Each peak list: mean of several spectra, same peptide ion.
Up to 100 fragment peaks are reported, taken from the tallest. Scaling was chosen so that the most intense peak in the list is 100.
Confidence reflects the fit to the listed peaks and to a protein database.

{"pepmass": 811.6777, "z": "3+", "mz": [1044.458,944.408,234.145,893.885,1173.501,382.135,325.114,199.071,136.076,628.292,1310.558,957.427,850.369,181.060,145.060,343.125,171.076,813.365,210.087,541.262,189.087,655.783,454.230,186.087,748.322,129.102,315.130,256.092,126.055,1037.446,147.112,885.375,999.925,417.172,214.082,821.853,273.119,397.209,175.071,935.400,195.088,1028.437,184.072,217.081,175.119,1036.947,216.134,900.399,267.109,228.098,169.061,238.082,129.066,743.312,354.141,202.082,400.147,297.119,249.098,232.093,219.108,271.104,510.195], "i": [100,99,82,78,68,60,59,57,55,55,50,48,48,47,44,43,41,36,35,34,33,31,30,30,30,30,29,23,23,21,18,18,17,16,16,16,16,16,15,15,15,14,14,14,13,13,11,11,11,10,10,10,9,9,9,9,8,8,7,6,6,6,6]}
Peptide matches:
#1 ESGSGQTSGFGQHESGSGQSSGYSK [99%]
Molecular formula: C97H145N31O43 | Source protein: Hornerin (HRNR, Q86YZ3)
Peak labels: y11 1044.458; y19 2+ 944.408; y2 234.145; y18 2+ 893.885; y12 1173.501; b2-H2O 199.071; imm Y 136.076; y6 628.292; y13 1310.558; y10 957.427; y17 2+ 850.369; int SG 145.060; b4-H2O 343.125; y8 813.365; y5 541.262; a2 189.087; y13 2+ 655.783; y4 454.230; int GQ 186.087; y15 2+ 748.322; y1-H2O 129.102; b3-H2O 256.092; y21 2+ iso1 1037.446; y1 147.112; y18-NH3 2+ 885.375; y20-NH3 2+ 999.925; int SGS-H2O 214.082; y16 2+ 821.853; int SGQ 273.119; y3 397.209; int SS 175.071; y19-H2O 2+ 935.400; y21-NH3 2+ 1028.437; int GSG-H2O 184.072; b2 217.081; y21 2+ 1036.947; y2-H2O 216.134; y9 900.399; int HE 267.109; int HES 354.141; int GSG 202.082; b5-H2O 400.147; int HE-H2O 249.098; int SGS 232.093

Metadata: The sample derives from Homo sapiens. How were the ions fragmented? By HCD.